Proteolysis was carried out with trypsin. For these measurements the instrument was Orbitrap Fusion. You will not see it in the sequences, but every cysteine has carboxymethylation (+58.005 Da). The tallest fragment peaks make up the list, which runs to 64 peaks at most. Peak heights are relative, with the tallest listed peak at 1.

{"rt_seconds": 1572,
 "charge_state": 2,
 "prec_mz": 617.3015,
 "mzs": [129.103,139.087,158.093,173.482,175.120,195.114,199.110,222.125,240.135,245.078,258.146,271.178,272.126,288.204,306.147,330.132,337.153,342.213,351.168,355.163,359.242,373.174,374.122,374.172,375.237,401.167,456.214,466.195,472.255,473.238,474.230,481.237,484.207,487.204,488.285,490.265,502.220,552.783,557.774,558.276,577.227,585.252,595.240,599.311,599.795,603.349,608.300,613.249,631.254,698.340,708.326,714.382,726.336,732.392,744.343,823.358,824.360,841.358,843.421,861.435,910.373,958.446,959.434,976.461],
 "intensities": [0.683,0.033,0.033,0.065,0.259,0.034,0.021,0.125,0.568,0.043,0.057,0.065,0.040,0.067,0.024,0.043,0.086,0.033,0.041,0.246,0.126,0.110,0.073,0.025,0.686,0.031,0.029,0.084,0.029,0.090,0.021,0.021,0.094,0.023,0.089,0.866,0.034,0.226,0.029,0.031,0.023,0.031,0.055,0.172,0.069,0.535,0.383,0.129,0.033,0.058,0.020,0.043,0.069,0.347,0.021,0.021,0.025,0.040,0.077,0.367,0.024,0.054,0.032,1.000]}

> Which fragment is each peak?
y1-NH3 158.093
y1 175.120
b2-H2O 240.135
internal-DE 245.078
b2 258.146
y2-NH3 271.178
y2 288.204
b3-H2O 355.163
b3 373.174
internal-DEE 374.122
y3 375.237
y4-H2O 472.255
y4-NH3 473.238
b4-H2O 484.207
internal-DEEI 487.204
y4 490.265
b4 502.220
y9 2+ 552.783
y5 603.349
precursor-H2O 2+ 608.300
b5-H2O 613.249
b5 631.254
y6-H2O 714.382
b6-H2O 726.336
y6 732.392
b6 744.343
b7-H2O 841.358
y7-H2O 843.421
y7 861.435
y8-H2O 958.446
y8-NH3 959.434
y8 976.461

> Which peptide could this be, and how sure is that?
EKDEEIDSIR
Match probability: 99%
Alternative assignments: none

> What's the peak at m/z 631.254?
It is b5 at m/z 631.254: the first 5 residues (EKDEE), charge 1+.

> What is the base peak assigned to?
For m/z 976.461, the assignment is y8: the last 8 residues (DEEIDSIR), charge 1+.